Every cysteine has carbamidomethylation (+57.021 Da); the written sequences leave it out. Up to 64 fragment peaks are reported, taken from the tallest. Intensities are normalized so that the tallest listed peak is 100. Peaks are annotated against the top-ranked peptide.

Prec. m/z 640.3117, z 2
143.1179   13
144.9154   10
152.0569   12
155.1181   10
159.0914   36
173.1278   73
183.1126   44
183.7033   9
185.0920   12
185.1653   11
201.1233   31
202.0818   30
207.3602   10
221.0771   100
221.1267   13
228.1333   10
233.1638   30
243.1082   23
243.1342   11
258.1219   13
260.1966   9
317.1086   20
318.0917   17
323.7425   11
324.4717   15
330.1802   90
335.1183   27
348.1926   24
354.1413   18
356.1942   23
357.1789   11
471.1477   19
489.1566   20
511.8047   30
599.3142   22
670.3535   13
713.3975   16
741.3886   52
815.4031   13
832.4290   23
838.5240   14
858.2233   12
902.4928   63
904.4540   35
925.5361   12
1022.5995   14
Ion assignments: 221.0771 [y2]; 335.1183 [y3]; 201.1233 [b2]; 348.1926 [b3]; 832.4290 [b7]; 317.1086 [y3-H2O]; 318.0917 [y3-NH3]; 183.1126 [b2-H2O]; 330.1802 [b3-H2O]; 815.4031 [b7-NH3]; 173.1278 [a2]; 202.0818 [int. NS]; 228.1333 [int. LN]; 243.1082 [int. NQ]; 243.1342 [int. LE]; 356.1942 [int. NQL]; 357.1789 [int. LEN]
Best candidate: VTFLENQLNSD
Reliability: very high, 99%
Modifications: none
Molecular formula: C55H86N14O21
Intensity explained: 51%
Bond coverage: 5 of 10
Protein match: AMPK1_CBM domain-containing protein (CELE_F46H5.7, H2L049)
Peptide ends: one end was not made by the enzyme

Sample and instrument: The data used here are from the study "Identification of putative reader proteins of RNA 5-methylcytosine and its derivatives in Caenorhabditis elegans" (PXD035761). The sample was prepared from Caenorhabditis elegans. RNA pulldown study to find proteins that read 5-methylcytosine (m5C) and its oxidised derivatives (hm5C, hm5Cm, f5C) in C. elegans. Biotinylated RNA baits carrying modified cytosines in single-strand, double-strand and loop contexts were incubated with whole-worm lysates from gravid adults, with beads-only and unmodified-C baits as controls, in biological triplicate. Experimental condition: material: whole worm lysate, RNA bait pulldown; time: gravid adult; medium: NGM plates with E. coli HB101. The digest was prepared with trypsin. Acquired on Q Exactive. Fragments with a clear isotope pattern were recalculated as singly charged ions.